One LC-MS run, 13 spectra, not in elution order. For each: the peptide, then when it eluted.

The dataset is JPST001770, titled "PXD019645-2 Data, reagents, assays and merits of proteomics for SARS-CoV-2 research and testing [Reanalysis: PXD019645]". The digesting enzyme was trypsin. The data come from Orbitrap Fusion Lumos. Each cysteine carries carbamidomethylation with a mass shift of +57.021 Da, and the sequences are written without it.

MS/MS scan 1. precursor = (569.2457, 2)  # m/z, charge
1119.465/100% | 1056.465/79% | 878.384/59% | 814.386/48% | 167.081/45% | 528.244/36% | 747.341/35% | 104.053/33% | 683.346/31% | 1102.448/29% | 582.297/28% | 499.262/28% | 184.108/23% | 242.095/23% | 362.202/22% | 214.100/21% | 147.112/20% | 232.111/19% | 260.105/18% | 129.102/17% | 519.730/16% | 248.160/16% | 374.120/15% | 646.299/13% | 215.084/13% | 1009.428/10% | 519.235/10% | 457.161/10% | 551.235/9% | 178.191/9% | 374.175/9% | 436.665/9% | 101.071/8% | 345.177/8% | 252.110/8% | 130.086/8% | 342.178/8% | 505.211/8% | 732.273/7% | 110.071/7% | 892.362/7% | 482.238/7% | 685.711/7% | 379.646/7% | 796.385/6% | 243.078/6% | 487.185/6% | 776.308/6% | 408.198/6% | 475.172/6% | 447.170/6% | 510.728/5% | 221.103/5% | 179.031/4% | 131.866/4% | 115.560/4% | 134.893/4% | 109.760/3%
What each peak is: 147.112 is y1; 248.160 is y2; 362.202 is y3; 499.262 is y4; 646.299 is y5; 747.341 is y6; 374.175 is y6^2; 878.384 is y7; 1009.428 is y8; 505.211 is y8^2; 260.105 is b2; 129.102 is y1-H2O; 130.086 is y1-NH3; 345.177 is y3-NH3; 482.238 is y4-NH3; 582.297 is y5-CH4SO; 683.346 is y6-CH4SO; 342.178 is y6-CH4SO^2; 814.386 is y7-CH4SO; 242.095 is b2-H2O; 243.078 is b2-NH3; 374.120 is b3-NH3; 475.172 is b4-NH3; 379.646 is b6-H2O^2; 436.665 is b7-H2O^2; 487.185 is b8-H2O^2; 101.071 is a1; 232.111 is a2; 104.053 is M immonium; 110.071 is H immonium
Interpretation: QMMTM(+15.99)HNTK (confident, 99%)
Elution time: 2.4 minutes

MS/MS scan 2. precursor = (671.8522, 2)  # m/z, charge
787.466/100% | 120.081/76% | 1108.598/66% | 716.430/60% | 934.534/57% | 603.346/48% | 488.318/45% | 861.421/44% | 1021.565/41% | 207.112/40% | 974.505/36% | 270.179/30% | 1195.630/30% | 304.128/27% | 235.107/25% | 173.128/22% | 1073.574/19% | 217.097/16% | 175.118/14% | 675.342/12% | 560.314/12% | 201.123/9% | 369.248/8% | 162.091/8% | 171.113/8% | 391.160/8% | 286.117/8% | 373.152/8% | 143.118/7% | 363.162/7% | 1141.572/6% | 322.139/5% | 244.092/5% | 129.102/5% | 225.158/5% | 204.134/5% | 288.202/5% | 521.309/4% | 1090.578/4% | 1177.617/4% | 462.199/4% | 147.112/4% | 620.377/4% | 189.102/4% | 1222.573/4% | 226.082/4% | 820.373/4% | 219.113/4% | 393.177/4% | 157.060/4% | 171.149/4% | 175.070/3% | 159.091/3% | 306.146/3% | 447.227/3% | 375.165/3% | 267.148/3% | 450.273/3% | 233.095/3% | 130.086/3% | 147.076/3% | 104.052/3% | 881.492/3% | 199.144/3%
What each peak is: 175.118 is y1; 288.202 is y2; 488.318 is y4; 603.346 is y5; 716.430 is y6; 787.466 is y7; 934.534 is y8; 1021.565 is y9; 1108.598 is y10; 1195.630 is y11; 235.107 is b2; 322.139 is b3; 1090.578 is y10-H2O; 1177.617 is y11-H2O; 217.097 is b2-H2O; 304.128 is b3-H2O; 391.160 is b4-H2O; 207.112 is a2; 147.076 is SS-CO internal; 157.060 is SS-H2O internal; 173.128 is SI-CO internal; 175.070 is SS internal; 201.123 is SI internal; 219.113 is FA internal; 306.146 is SFA internal; 393.177 is SSFA internal; 120.081 is F immonium
Interpretation: FSSSFAIDSILR (confident, 99%)
Elution time: 14.6 minutes

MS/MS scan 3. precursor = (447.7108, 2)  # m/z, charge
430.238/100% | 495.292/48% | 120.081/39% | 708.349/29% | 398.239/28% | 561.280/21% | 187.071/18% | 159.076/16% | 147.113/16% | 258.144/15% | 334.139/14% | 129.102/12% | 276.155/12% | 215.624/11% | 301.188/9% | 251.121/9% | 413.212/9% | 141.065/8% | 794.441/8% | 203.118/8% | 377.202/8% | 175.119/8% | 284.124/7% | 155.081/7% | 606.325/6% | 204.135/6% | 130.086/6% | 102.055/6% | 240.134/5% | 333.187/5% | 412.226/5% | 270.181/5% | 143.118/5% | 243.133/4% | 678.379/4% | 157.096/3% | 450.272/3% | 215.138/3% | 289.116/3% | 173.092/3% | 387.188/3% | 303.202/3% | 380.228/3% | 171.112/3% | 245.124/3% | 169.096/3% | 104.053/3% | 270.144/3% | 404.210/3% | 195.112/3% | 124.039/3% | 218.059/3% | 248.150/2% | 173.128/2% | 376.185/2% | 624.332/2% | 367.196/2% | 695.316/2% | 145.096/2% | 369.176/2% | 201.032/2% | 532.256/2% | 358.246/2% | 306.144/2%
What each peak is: 175.119 is y1; 333.187 is y3; 430.238 is y4; 215.624 is y4^2; 561.280 is y5; 708.349 is y6; 187.071 is b2; 334.139 is b3; 245.124 is y2-NH3; 412.226 is y4-H2O; 413.212 is y4-NH3; 159.076 is a2; 306.144 is a3; 169.096 is PA internal; 102.055 is E immonium; 104.053 is M immonium; 120.081 is F immonium
Interpretation: GEFMPASR (fairly confident, 95%)
Probably co-isolated: VGLEPPPGK, charge 2, m/z 447.26; its peaks: 147.113 is y1; 157.096 is b2; 204.135 is y2; 270.181 is b3; 301.188 is y3; 398.239 is y4; 495.292 is y5; 624.332 is y6; 794.441 is y8
Elution time: 6.4 minutes

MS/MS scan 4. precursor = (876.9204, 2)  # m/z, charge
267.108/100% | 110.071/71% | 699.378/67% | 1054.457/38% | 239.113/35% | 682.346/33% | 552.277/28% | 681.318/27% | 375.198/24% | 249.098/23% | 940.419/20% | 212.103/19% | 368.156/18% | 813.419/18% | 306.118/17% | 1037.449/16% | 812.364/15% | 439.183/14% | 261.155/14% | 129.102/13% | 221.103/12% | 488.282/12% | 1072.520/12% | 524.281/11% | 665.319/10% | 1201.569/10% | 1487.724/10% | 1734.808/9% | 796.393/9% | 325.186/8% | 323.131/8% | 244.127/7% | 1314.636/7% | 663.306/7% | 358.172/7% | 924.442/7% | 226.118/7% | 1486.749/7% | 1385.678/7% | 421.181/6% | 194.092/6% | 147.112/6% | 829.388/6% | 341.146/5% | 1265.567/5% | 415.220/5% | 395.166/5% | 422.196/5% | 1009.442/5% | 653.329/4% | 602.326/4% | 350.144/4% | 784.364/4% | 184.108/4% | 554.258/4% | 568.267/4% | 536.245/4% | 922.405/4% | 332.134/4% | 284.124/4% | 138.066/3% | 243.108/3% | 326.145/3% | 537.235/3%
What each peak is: 147.112 is y1; 261.155 is y2; 375.198 is y3; 488.282 is y4; 602.326 is y5; 699.378 is y6; 813.419 is y7; 1072.520 is y9; 1201.569 is y10; 1314.636 is y11; 1385.678 is y12; 267.108 is b2; 368.156 is b3; 552.277 is b5; 681.318 is b6; 812.364 is b7; 940.419 is b8; 1054.457 is b9; 1265.567 is b11; 129.102 is y1-H2O; 244.127 is y2-NH3; 358.172 is y3-NH3; 682.346 is y6-NH3; 796.393 is y7-NH3; 249.098 is b2-H2O; 350.144 is b3-H2O; 421.181 is b4-H2O; 663.306 is b6-H2O; 922.405 is b8-H2O; 239.113 is a2; 524.281 is a5; 653.329 is a6; 784.364 is a7; 184.108 is NP-CO internal; 212.103 is NP internal; 243.108 is QN internal; 325.186 is PNL internal; 326.145 is NPN internal; 415.220 is ETAL internal; 110.071 is H immonium
Interpretation: HETALEMQNPNLNNK (confident, 99%)
Elution time: 6.7 minutes

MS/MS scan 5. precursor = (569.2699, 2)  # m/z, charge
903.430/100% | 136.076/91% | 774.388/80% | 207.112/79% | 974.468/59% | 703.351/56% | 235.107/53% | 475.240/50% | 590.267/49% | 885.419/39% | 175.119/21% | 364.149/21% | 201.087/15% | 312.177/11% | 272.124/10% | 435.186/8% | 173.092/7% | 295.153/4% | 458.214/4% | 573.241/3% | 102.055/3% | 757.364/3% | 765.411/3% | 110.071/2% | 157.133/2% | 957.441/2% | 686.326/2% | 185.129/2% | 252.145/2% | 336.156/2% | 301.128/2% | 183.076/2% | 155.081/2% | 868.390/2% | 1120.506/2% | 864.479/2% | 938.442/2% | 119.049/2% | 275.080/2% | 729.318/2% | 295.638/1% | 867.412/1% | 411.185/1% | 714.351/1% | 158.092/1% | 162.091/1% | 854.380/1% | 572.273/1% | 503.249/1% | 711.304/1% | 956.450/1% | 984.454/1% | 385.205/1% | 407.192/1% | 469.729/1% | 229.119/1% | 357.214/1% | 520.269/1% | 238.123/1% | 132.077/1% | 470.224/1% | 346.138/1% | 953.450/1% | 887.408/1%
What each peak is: 175.119 is y1; 312.177 is y2; 475.240 is y3; 590.267 is y4; 295.638 is y4^2; 703.351 is y5; 774.388 is y6; 903.430 is y7; 974.468 is y8; 235.107 is b2; 364.149 is b3; 435.186 is b4; 158.092 is y1-NH3; 295.153 is y2-NH3; 458.214 is y3-NH3; 573.241 is y4-NH3; 686.326 is y5-NH3; 757.364 is y6-NH3; 885.419 is y7-H2O; 956.450 is y8-H2O; 957.441 is y8-NH3; 346.138 is b3-H2O; 207.112 is a2; 336.156 is a3; 407.192 is a4; 157.133 is AL-CO internal; 173.092 is AE-CO internal; 183.076 is AE-H2O internal; 185.129 is AL internal; 201.087 is AE internal; 229.119 is LD internal; 272.124 is AEA internal; 301.128 is YH internal; 385.205 is AEAL internal; 102.055 is E immonium; 110.071 is H immonium; 136.076 is Y immonium
Interpretation: YAEALDYHR (confident, 99%)
Elution time: 5.8 minutes

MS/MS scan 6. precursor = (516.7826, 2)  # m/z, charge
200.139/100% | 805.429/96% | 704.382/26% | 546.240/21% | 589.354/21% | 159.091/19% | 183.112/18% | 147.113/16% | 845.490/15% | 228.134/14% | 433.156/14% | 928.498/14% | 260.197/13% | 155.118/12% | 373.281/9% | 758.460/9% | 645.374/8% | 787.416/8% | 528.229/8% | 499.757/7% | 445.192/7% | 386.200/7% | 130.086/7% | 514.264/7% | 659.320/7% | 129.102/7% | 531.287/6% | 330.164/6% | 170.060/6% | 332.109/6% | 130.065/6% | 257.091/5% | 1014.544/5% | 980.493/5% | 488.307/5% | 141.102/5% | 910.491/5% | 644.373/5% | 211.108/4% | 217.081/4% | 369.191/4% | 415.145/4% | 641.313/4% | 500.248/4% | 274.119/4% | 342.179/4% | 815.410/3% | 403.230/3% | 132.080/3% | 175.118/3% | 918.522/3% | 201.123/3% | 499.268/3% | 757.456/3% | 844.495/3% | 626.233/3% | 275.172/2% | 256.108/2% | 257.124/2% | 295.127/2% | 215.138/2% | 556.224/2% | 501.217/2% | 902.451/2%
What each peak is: 147.113 is y1; 260.197 is y2; 373.281 is y3; 488.307 is y4; 589.354 is y5; 704.382 is y6; 805.429 is y7; 228.134 is b2; 129.102 is y1-H2O; 130.086 is y1-NH3; 787.416 is y7-H2O; 211.108 is b2-NH3; 528.229 is b5-NH3; 200.139 is a2; 215.138 is LT internal; 217.081 is TD internal; 330.164 is LTD internal; 332.109 is DTD internal; 433.156 is TDTD internal; 445.192 is DTDL internal
Interpretation: NLTDTDLIK (confident, 99%)
Elution time: 9.5 minutes

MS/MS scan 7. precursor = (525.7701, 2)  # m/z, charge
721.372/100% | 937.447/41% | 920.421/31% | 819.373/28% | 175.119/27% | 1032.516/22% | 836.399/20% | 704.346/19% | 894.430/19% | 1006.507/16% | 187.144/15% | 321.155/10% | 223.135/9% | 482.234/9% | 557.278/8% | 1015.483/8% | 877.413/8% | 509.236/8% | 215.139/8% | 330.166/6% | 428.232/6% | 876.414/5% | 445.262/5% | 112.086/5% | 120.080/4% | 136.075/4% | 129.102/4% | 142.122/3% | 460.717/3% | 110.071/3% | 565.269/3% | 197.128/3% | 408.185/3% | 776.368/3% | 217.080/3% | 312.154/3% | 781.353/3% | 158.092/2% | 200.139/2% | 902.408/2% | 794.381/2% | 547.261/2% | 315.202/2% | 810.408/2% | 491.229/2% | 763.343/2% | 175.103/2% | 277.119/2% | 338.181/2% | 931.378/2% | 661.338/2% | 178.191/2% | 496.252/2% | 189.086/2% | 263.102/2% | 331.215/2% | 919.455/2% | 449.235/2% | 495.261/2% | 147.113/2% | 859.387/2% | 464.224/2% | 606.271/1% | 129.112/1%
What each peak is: 175.119 is y1; 331.215 is y2; 445.262 is y3; 721.372 is y5; 836.399 is y6; 937.447 is y7; 215.139 is b2; 330.166 is b3; 606.271 is b5; 876.414 is b7; 158.092 is y1-NH3; 428.232 is y3-NH3; 557.278 is y4-NH3; 704.346 is y5-NH3; 819.373 is y6-NH3; 920.421 is y7-NH3; 460.717 is y7-NH3^2; 197.128 is b2-H2O; 312.154 is b3-H2O; 859.387 is b7-NH3; 187.144 is a2; 189.086 is TD-CO internal; 217.080 is TD internal; 263.102 is DF internal; 277.119 is FE internal; 547.261 is FENR internal; 112.086 is R-NH3 immonium; 120.080 is F immonium; 129.112 is R immonium
Interpretation: ITDFENRR (confident, 99%)
Elution time: 4.1 minutes

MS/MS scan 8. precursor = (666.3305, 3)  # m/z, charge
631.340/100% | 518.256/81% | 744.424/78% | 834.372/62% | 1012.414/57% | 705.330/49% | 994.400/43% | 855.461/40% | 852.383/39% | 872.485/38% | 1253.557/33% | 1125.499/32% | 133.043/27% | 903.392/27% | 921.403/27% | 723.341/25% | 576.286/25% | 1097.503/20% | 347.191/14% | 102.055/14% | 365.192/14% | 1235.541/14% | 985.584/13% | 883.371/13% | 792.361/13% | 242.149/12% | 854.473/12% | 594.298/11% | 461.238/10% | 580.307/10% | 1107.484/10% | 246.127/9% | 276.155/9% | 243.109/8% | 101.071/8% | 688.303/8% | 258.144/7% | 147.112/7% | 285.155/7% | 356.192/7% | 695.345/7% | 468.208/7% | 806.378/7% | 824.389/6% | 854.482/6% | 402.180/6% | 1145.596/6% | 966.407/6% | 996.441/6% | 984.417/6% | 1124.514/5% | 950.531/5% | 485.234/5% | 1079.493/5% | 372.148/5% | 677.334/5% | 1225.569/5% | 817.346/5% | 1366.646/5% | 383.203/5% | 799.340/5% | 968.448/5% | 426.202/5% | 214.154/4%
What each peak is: 147.112 is y1; 276.155 is y2; 347.191 is y3; 461.238 is y4; 518.256 is y5; 631.340 is y6; 744.424 is y7; 872.485 is y8; 1145.596 is y10; 383.203 is b3; 594.298 is b5; 723.341 is b6; 852.383 is b7; 1012.414 is b8; 1125.499 is b9; 1253.557 is b10; 1366.646 is b11; 258.144 is y2-H2O; 854.473 is y8-H2O; 855.461 is y8-NH3; 365.192 is b3-H2O; 576.286 is b5-H2O; 705.330 is b6-H2O; 834.372 is b7-H2O; 994.400 is b8-H2O; 1107.484 is b9-H2O; 1235.541 is b10-H2O; 102.055 is a1; 695.345 is a6; 824.389 is a7; 984.417 is a8; 1097.503 is a9; 214.154 is LQ-CO internal; 242.149 is LQ internal; 243.109 is GNA internal; 285.155 is LGN internal; 356.192 is LGNA internal; 372.148 is GNAE internal; 402.180 is CLQ internal; 101.071 is Q immonium; 133.043 is C(cam) immonium
Interpretation: EPRPNEECLQILGNAEK (confident, 99%)
Elution time: 9.2 minutes

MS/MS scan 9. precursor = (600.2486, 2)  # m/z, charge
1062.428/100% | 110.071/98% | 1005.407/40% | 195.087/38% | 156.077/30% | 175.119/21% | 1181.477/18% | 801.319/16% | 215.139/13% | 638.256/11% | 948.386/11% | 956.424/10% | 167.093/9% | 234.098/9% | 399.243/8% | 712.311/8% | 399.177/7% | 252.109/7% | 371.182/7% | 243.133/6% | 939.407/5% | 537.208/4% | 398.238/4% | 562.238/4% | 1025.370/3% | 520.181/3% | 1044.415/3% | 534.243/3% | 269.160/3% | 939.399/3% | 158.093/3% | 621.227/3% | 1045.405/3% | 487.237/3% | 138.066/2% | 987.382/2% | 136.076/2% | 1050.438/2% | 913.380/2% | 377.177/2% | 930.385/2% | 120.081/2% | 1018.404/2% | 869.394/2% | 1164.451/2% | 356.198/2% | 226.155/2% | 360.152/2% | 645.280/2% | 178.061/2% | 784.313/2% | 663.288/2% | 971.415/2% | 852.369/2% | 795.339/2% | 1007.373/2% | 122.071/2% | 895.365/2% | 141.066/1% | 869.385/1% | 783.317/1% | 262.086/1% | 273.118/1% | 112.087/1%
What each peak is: 175.119 is y1; 377.177 is y3; 537.208 is y4; 638.256 is y5; 801.319 is y6; 948.386 is y7; 1005.407 is y8; 1062.428 is y9; 195.087 is b2; 252.109 is b3; 399.177 is b4; 562.238 is b5; 663.288 is b6; 1025.370 is b9; 158.093 is y1-NH3; 273.118 is y2-NH3; 360.152 is y3-NH3; 520.181 is y4-NH3; 621.227 is y5-NH3; 1044.415 is y9-H2O; 1045.405 is y9-NH3; 234.098 is b3-H2O; 645.280 is b6-H2O; 1007.373 is b9-H2O; 167.093 is a2; 371.182 is a4; 534.243 is a5; 262.086 is TC internal; 110.071 is H immonium; 112.087 is R-NH3 immonium; 120.081 is F immonium; 136.076 is Y immonium
Interpretation: HGGFYTCSDR (confident, 99%)
Elution time: 4.0 minutes

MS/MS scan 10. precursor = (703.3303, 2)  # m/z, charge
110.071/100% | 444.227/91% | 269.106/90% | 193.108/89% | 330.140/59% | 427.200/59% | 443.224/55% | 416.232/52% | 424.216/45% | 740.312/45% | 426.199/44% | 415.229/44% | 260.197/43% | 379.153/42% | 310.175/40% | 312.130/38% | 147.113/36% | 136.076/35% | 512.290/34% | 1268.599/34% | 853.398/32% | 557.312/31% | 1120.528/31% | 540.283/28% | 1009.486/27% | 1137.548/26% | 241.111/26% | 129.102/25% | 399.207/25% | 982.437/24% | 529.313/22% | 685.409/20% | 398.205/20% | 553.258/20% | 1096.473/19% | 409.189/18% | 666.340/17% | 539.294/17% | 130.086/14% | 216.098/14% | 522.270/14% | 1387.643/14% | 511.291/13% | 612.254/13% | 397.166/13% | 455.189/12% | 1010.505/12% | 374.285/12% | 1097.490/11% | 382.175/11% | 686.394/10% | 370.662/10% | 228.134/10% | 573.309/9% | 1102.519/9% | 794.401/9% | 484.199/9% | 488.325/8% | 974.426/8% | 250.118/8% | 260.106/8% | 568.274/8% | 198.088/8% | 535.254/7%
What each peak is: 147.113 is y1; 310.175 is y2; 424.216 is y3; 553.258 is y4; 666.340 is y5; 794.401 is y6; 1009.486 is y8; 1137.548 is y9; 1268.599 is y10; 269.106 is b2; 397.166 is b3; 484.199 is b4; 612.254 is b5; 740.312 is b6; 370.662 is b6^2; 853.398 is b7; 427.200 is b7^2; 982.437 is b8; 1096.473 is b9; 129.102 is y1-H2O; 130.086 is y1-NH3; 535.254 is y4-H2O; 1120.528 is y9-NH3; 379.153 is b3-H2O; 241.111 is a2; 198.088 is QS-H2O internal; 216.098 is QS internal; 260.106 is MQ internal; 110.071 is H immonium; 136.076 is Y immonium
Interpretation: HMQSQQLENYK (confident, 99%)
Elution time: 4.6 minutes

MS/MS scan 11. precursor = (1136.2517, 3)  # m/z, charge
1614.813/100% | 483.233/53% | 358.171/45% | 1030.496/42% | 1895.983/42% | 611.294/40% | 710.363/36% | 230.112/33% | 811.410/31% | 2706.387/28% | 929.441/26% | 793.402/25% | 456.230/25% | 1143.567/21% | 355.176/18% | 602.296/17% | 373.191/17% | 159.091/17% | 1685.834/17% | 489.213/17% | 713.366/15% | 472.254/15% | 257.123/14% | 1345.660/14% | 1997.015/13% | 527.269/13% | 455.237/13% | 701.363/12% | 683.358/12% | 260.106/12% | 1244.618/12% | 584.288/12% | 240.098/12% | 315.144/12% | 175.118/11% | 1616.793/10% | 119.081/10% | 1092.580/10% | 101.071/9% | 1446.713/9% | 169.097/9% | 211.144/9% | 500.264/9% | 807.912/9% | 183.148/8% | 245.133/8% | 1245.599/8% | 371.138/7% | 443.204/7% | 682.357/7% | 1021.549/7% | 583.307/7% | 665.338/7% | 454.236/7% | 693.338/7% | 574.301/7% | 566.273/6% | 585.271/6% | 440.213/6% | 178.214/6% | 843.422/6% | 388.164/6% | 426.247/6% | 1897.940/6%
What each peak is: 175.118 is y1; 456.230 is y4; 527.269 is y5; 713.366 is y7; 929.441 is y9; 1030.496 is y10; 1143.567 is y11; 1244.618 is y12; 1345.660 is y13; 1446.713 is y14; 1614.813 is y16; 807.912 is y16^2; 1685.834 is y17; 843.422 is y17^2; 1895.983 is y19; 1997.015 is y20; 2706.387 is y26; 230.112 is b2; 358.171 is b3; 489.213 is b4; 602.296 is b5; 701.363 is b6; 1616.793 is b31^2; 584.288 is b5-H2O; 585.271 is b5-NH3; 683.358 is b6-H2O; 574.301 is a5; 169.097 is PA internal; 183.148 is PL-CO internal; 211.144 is PL internal; 245.133 is ML internal; 257.123 is QQ internal; 260.106 is QM internal; 315.144 is WQ internal; 355.176 is PAW internal; 373.191 is QML internal; 388.164 is QQM internal; 443.204 is WQQ internal; 483.233 is PAWQ internal; 611.294 is PAWQQ internal; 710.363 is PAWQQV internal; 101.071 is Q immonium; 159.091 is W immonium
Interpretation: TQQMLVPAWQQVTPLAPATTTLTSESVAGSHR (confident, 99%)
Elution time: 14.8 minutes

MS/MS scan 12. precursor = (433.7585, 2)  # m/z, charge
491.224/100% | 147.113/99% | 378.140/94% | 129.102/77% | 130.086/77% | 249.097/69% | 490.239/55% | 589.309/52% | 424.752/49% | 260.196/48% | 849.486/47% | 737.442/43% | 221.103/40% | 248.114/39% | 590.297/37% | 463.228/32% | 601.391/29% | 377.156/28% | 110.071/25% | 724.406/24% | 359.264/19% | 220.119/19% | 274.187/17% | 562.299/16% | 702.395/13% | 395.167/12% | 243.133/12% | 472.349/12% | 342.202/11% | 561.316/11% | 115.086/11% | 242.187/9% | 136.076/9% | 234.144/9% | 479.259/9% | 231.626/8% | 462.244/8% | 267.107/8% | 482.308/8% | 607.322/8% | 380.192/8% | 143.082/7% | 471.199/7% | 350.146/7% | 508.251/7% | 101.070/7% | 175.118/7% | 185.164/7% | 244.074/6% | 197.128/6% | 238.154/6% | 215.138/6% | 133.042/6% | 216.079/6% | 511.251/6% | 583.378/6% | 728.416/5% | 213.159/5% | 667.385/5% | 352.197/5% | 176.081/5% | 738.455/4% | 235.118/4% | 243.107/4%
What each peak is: 147.113 is y1; 260.196 is y2; 359.264 is y3; 472.349 is y4; 601.391 is y5; 738.455 is y6; 395.167 is b3; 508.251 is b4; 607.322 is b5; 129.102 is y1-H2O; 130.086 is y1-NH3; 242.187 is y2-H2O; 583.378 is y5-H2O; 248.114 is b2-H2O; 249.097 is b2-NH3; 377.156 is b3-H2O; 378.140 is b3-NH3; 490.239 is b4-H2O; 491.224 is b4-NH3; 589.309 is b5-H2O; 590.297 is b5-NH3; 702.395 is b6-H2O; 101.070 is a1; 424.752 is precursor-H2O^2; 185.164 is IV-CO internal; 213.159 is IV internal; 215.138 is EI-CO internal; 243.133 is EI internal; 267.107 is HE internal; 342.202 is EIV internal; 380.192 is HEI internal; 479.259 is HEIV internal; 110.071 is H immonium
Interpretation: QHEIVLK (confident, 99%)
Elution time: 4.7 minutes

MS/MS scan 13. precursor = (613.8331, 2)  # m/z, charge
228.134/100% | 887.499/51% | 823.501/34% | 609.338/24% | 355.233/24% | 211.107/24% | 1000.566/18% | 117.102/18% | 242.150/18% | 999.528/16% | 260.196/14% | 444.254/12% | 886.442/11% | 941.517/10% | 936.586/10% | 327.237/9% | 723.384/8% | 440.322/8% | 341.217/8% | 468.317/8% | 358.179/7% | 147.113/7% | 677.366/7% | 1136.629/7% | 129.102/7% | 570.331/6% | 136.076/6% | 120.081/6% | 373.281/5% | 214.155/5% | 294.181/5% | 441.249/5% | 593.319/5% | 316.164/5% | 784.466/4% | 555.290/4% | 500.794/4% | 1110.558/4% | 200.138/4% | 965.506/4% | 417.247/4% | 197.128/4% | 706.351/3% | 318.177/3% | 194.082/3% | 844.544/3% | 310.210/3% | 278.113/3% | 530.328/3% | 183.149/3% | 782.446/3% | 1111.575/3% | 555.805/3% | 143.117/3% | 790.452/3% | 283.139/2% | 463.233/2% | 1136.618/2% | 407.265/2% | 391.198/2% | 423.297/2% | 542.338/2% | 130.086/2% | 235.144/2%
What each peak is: 147.113 is y1; 294.181 is y2; 441.249 is y3; 609.338 is y5; 723.384 is y6; 886.442 is y7; 999.528 is y8; 228.134 is b2; 341.217 is b3; 129.102 is y1-H2O; 130.086 is y1-NH3; 706.351 is y6-NH3; 1110.558 is y9-NH3; 211.107 is b2-NH3; 200.138 is a2; 283.139 is NPA internal; 316.164 is PAF internal; 391.198 is IYN internal; 463.233 is PAFF internal; 120.081 is F immonium; 136.076 is Y immonium
Interpretation: VQIYNPAFFK (confident, 99%)
Elution time: 12.2 minutes